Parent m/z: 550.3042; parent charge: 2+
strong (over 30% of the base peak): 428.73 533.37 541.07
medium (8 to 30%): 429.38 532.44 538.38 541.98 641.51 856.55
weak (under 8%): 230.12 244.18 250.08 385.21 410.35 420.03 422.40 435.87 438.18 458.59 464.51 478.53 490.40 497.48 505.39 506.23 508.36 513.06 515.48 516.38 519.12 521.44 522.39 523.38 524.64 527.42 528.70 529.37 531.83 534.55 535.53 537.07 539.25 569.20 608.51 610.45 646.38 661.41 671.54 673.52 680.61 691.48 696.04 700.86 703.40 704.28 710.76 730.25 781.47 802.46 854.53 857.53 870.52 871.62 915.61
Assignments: y5 at 533.37, y6 +I at 646.38, y8 +PI at 856.55, y8^2 at 428.73, b3 +DGA at 244.18, b8 at 781.47, parent-H2O^2 at 541.07, y5 isotope at 534.55, y8 isotope at 857.53
First choice: DGAPIILTDGK, firm
Mods: none
Chemical formula: C48H82N12O17
Error: +1.6 ppm
Backbone bonds with an ion: 4 of 10
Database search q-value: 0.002
Precursor neutral mass: 1098.594 Da
Residues whose order the peaks leave open: D1-A3, P4-I5, L7-T8, D9-K11

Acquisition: Taxonomy: Clostridioides difficile 050-P50-2011. Sample details: material: cells (cytoplasmic proteome); genotype: wild type; treatment: low iron; dose: 0.2 µM iron; time: exponential growth phase; medium: Clostridium difficile minimal medium (CDMM). enzyme=trypsin. Instrument = LTQ Orbitrap Elite; fragmentation = CID. Fragment tolerance: 0.5 m/z.